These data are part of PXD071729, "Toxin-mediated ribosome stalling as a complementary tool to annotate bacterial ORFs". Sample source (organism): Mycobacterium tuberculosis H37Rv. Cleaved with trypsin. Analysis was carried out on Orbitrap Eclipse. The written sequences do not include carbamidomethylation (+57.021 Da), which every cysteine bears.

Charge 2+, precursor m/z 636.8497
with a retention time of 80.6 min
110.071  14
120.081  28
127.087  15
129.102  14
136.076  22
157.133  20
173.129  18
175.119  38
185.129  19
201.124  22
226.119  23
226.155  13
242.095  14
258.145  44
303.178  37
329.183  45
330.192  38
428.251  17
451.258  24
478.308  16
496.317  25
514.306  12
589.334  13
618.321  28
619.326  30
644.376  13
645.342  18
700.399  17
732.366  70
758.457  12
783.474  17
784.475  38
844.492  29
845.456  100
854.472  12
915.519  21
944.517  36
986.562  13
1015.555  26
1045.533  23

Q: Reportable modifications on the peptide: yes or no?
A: No, nothing to report.

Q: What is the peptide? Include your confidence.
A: SGLAVLSQVDGAR, probability 0.99

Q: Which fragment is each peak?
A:
mz,ion
157.133,internal LA-CO
173.129,internal LS-CO
175.119,y(1)+
185.129,internal LA
201.124,internal LS
258.145,b(3)+
303.178,y(3)+
329.183,b(4)+
428.251,b(5)+
732.366,y(7)+
845.456,y(8)+
944.517,y(9)+
1015.555,y(10)+

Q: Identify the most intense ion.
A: That peak, m/z 845.456, is y(8)+: the last 8 residues (LSQVDGAR), charge 1+.

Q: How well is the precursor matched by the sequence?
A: Calculated m/z 636.8490 implies an error of +1.2 ppm.

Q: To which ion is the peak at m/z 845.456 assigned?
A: The ion y(8)+ accounts for m/z 845.456: the last 8 residues (LSQVDGAR), charge 1+.

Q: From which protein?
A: F420H(2)-dependent biliverdin reductase (Rv2074, P9WLL7), residues 68 to 80.